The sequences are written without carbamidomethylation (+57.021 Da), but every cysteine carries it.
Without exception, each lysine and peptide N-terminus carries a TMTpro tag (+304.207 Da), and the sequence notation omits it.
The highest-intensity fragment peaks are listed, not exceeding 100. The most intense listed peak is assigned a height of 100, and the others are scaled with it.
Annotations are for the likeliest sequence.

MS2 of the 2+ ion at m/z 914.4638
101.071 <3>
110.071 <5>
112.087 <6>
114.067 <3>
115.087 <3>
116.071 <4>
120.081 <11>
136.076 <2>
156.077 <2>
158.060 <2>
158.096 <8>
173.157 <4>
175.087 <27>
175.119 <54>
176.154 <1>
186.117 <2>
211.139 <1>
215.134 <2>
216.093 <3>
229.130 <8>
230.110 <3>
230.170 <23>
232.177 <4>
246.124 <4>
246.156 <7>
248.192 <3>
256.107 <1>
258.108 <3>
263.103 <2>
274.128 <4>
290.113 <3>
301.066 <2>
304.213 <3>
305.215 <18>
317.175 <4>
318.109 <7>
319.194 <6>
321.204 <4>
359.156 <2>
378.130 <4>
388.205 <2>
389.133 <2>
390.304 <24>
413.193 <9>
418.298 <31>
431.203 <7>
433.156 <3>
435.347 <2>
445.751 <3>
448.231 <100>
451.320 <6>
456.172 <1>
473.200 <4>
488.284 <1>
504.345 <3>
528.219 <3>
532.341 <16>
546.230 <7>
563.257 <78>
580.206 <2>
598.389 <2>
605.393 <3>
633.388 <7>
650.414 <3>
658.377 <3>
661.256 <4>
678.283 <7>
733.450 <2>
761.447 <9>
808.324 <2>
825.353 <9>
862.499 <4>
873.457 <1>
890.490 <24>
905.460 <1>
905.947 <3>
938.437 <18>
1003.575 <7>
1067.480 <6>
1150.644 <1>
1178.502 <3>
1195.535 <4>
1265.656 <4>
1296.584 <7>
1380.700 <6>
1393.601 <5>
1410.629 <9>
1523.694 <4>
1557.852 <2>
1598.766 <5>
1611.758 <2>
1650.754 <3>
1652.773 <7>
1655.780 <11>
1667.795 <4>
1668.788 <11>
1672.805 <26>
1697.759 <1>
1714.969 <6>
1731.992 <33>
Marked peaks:
- 101.07: Q immonium
- 112.09: R-NH3 immonium
- 120.08: F immonium
- 175.12: y1
- 229.13: y2-NH3
- 246.16: y2
- 258.11: internal QE
- 263.10: internal FD
- 290.11: internal DW[Oxidation]-CO
- 305.22: whole tag
- 318.11: internal DW[Oxidation]
- 359.16: internal TQE
- 378.13: internal FDD
- 390.30: a1
- 418.30: b1
- 431.20: y3-NH3
- 448.23: y3
- 473.20: internal NTQE
- 504.35: a2
- 532.34: b2
- 546.23: y4-NH3
- 563.26: y4
- 580.21: internal FDDW[Oxidation]
- 605.39: a3
- 633.39: b3
- 661.26: y5-NH3
- 678.28: y5
- 733.45: a4
- 761.45: b4
- 808.32: y6-NH3
- 825.35: y6
- 862.50: a5
- 873.46: b5-NH3
- 890.49: b5
- 905.46: p-H2O++
- 905.95: p-NH3++
- 938.44: y7
- 1003.58: b6
- 1067.48: y8
- 1150.64: b7
- 1178.50: y9-NH3
- 1195.54: y9
- 1296.58: y10
- 1380.70: b9
- 1393.60: y11-NH3
- 1410.63: y11
Proposed sequence: LNTQEIFDDW[Oxidation]AR (strong, 90%)
Molecular formula: C75[13C]7H123N19[15N]2O26
Share of listed intensity explained: 65%
Backbone bonds with an ion: 11 of 11
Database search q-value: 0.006
From protein: Cytoplasmic dynein 1 heavy chain 1 (DYNC1H1, Q14204)
Measured neutral mass: 1826.913 Da

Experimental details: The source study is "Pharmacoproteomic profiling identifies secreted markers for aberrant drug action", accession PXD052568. The sample was obtained from Homo sapiens. Experimental condition: strain: HepaRG. Enzymatic digestion was performed using trypsin.